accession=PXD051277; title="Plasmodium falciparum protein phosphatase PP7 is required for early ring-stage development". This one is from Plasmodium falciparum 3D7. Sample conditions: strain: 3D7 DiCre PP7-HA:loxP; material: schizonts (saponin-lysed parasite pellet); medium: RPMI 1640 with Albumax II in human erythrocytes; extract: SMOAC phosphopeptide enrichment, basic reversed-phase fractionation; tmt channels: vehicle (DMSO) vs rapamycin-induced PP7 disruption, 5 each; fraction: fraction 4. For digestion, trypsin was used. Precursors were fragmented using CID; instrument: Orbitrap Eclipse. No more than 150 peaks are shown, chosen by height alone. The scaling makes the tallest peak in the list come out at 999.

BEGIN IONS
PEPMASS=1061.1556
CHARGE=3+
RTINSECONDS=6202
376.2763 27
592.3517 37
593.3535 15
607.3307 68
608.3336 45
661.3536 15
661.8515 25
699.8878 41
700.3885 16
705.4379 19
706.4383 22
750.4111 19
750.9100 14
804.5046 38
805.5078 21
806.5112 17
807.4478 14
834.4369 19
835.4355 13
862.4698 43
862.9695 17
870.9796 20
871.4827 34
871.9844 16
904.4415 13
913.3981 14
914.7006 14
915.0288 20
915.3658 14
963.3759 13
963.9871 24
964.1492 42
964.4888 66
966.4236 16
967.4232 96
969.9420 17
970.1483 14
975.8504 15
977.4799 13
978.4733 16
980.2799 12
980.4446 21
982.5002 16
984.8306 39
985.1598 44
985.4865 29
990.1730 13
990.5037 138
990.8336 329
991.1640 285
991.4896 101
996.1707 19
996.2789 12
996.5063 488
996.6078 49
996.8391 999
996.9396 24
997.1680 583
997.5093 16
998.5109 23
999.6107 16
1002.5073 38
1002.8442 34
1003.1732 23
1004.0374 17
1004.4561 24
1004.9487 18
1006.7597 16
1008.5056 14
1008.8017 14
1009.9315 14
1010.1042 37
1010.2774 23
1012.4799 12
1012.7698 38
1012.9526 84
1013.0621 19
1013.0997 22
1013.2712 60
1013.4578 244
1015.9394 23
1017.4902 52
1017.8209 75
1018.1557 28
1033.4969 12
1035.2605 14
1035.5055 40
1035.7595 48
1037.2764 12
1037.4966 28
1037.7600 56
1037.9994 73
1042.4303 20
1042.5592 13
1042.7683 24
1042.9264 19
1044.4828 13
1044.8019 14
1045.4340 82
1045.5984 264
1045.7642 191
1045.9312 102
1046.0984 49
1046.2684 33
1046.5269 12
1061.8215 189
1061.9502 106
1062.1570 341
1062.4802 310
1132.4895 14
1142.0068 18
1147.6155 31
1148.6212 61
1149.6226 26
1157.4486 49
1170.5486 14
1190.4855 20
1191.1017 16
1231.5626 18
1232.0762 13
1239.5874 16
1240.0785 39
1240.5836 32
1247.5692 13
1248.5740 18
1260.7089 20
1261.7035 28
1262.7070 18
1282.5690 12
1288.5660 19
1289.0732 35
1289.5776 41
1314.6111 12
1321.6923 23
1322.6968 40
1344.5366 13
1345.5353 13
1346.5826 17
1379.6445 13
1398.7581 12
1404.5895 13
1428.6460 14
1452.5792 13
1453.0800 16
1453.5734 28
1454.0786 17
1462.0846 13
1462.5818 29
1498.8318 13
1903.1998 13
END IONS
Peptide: [TMT6plex]-VYDTGS[Phospho]S[Phospho]NNDQITHINNDVISEK[TMT6plex] [long shot, 30%] or [TMT6plex]-VYDT[Phospho]GSS[Phospho]NNDQITHINNDVISEK[TMT6plex] [long shot, 20%] or [TMT6plex]-VYDT[Phospho]GS[Phospho]SNNDQITHINNDVISEK[TMT6plex] [long shot, 15%] or [TMT6plex]-VYDTGSS[Phospho]NNDQIT[Phospho]HINNDVISEK[TMT6plex] [long shot, 10%] or other [long shot, 25%]
Positional isomers that this scan does not fully resolve.
Neutral mass: 3180.445 Da
Fragment matches, assuming the first: 376.2763 -> y1, 592.3517 -> y3, 705.4379 -> y4, 804.5046 -> y5, 1147.6155 -> y8, 1260.7089 -> y9, 607.3307 -> b3, 1344.5366 -> b10-H3PO4, 593.3535 -> y3 13C, 608.3336 -> b3 13C, 805.5078 -> y5 13C, 806.5112 -> y5 13C2, 1261.7035 -> y9 13C, 1262.7070 -> y9 13C2, 1345.5353 -> b10-H3PO4 13C